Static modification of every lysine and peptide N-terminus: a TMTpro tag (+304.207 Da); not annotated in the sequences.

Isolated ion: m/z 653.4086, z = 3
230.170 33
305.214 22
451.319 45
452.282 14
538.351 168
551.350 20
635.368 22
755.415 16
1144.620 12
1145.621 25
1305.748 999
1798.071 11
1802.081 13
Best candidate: KLSVVDQEK (confidence 0.60)
Neutral mass: 1957.204 Da
Ion assignments: y1 +K 451.319, cleaved tag 305.214

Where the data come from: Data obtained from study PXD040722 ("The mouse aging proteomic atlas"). The biological source of the sample is Mus musculus. Proteins were digested with trypsin. Spectra were acquired on Orbitrap Fusion Lumos.